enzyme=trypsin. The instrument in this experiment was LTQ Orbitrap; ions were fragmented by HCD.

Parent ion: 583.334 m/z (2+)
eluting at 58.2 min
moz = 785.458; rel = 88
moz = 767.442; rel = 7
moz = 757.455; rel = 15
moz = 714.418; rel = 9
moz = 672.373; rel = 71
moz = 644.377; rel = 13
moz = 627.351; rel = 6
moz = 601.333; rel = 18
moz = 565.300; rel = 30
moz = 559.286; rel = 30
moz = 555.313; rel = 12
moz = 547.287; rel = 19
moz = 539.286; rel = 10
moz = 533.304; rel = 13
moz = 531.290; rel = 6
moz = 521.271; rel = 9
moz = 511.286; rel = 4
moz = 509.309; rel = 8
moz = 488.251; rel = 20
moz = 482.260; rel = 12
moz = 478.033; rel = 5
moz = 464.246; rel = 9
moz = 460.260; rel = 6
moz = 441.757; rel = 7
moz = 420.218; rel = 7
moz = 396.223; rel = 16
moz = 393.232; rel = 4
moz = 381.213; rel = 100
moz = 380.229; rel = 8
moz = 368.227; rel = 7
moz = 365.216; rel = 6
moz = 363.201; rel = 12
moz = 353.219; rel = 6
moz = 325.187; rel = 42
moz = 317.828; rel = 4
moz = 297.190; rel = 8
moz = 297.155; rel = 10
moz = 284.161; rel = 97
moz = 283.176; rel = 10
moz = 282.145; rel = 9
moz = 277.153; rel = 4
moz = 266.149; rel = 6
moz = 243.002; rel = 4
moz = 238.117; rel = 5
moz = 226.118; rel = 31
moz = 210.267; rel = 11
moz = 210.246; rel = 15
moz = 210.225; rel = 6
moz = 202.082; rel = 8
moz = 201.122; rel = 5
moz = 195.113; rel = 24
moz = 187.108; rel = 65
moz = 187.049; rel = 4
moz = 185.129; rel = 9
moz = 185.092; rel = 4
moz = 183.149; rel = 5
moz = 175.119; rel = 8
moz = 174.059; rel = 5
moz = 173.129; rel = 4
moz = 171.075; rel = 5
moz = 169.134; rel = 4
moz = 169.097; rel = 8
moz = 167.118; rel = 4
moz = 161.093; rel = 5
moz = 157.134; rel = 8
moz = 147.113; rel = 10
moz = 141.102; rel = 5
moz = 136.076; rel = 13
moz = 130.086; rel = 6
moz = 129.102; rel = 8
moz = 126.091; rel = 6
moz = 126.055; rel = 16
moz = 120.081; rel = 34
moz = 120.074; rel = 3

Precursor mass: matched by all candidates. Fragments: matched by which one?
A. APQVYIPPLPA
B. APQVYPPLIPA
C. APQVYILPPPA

Answer: C
For the b and y ions, the match counts are 6 for A, 5 for B and 9 for C.

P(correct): 0.99
Assigned peaks:
* 381.213 = y4
* 284.161 = y3
* 785.458 = b7
* 672.373 = b6
* 187.108 = y2
* 325.187 = int(PQV)
* 226.118 = int(PQ)
* 559.286 = b5
* 195.113 = int(PP)
* 488.251 = int(PQVY)
* 601.333 = int(PQVYI)
* 396.223 = b4
* 644.377 = a6
* 136.076 = imm. Y
* 363.201 = y4-H2O
* 297.155 = b3
* 714.418 = int(PQVYIL)
* 169.097 = b2
* 368.227 = a4
* 767.442 = b7-H2O
* 531.290 = a5
* 266.149 = y3-H2O
* 141.102 = a2
* 167.118 = int(PP-CO)
* 277.153 = int(YI)